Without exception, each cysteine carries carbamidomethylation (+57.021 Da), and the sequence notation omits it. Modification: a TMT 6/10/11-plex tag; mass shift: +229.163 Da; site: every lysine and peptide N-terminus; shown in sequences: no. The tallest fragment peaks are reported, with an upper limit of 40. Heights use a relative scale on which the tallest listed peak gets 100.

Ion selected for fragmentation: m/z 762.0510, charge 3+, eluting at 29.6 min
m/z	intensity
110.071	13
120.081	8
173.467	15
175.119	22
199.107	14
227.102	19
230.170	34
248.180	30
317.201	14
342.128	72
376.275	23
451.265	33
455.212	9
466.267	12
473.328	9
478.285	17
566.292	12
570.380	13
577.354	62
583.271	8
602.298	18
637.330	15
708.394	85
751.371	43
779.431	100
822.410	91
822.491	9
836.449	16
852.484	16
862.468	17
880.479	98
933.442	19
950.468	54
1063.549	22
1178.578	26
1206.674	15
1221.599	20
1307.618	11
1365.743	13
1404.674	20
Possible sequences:
#1 FTVMATPEDLQANADYIR: confident, 99%
Modified residues: only the fixed ones | Elemental formula: C98[13C]4H159N24[15N]O32S | Calculated mass: 2283.1408 Da | Precursor mass error: -4.2 ppm | Matched intensity: 83% | Bond coverage: 15 of 17 | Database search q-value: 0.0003 | Source protein: Acetyl-CoA carboxylase-like protein (CTHT_0021690, G0S3L5)
What each peak is: 175.119 (y1 +R); 451.265 (y3 +YI); 566.292 (y4 +D); 637.330 (y5 +A); 751.371 (y6 +N); 822.410 (y7 +A); 950.468 (y8 +Q); 1063.549 (y9 +L); 1178.578 (y10 +D); 1307.618 (y11 +E); 1404.674 (y12 +P); 478.285 (b2 +FT); 577.354 (b3 +V); 708.394 (b4 +M); 779.431 (b5 +A); 880.479 (b6 +T); 1221.599 (b9 +PED); 933.442 (y8-NH3); 862.468 (b6-H2O); 852.484 (a6); 199.107 (int(TP)); 227.102 (int(PE)); 342.128 (int(PED)); 455.212 (int(PEDL)); 583.271 (int(PEDLQ)); 120.081 (immonium F); 230.170 (tag ion)

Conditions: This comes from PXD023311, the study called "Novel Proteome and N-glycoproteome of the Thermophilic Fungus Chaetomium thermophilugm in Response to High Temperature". Source species: Thermochaetoides thermophila. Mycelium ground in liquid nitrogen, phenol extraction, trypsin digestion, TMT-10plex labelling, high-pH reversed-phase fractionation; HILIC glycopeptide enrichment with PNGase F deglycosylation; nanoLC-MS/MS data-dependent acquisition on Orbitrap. Sample conditions: strain: CGMCC 3.17990; material: mycelium; medium: CCM medium; time: 3 days growth; temperature: 30, 50 and 55 °C mixed in one TMT set; fraction: 18. The digest was prepared with trypsin. Acquisition: HCD on Q Exactive Plus.